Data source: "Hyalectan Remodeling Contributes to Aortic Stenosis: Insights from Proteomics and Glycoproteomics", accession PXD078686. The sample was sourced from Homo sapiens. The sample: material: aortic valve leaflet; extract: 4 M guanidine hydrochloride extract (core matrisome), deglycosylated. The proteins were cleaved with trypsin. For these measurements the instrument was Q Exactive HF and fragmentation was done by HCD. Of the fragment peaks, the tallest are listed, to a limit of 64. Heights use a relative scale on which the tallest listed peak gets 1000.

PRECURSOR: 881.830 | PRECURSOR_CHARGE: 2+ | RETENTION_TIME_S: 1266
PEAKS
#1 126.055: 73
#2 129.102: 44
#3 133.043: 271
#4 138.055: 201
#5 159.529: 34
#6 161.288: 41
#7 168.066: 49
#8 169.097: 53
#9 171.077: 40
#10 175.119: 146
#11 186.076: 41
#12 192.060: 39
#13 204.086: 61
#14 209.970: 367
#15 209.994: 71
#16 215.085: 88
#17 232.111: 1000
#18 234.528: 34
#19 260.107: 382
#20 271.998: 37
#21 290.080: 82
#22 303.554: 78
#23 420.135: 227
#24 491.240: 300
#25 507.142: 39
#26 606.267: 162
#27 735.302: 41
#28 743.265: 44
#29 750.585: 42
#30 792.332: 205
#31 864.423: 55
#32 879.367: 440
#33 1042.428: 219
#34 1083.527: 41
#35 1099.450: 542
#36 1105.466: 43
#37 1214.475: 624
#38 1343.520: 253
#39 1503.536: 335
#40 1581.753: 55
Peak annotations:
m/z 175.119: y1
m/z 491.240: y4
m/z 606.267: y5
m/z 792.332: y7
m/z 879.367: y8
m/z 1042.428: y9
m/z 1099.450: y10
m/z 1214.475: y11
m/z 1343.520: y12
m/z 1503.536: y13
m/z 260.107: b2
m/z 420.135: b3
m/z 133.043: a1
m/z 232.111: a2
m/z 290.080: internal C(+57.02)E
Assignment: C(+57.02)VC(+57.02)EDGYSGEDC(+57.02)GVR
Reliability: 0.99
Alternatives: n/a
PTMs: carbamidomethylation on C1, carbamidomethylation on C3 and carbamidomethylation on C12; Elemental formula: C67H103N21O29S3; Matched intensity: 75%; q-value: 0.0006; Protein match: Tenascin-X (TNXB, P22105); Neutral mass: 1761.645 Da; Stretches of unproven order: C1-V2, G9-E10, C12-V14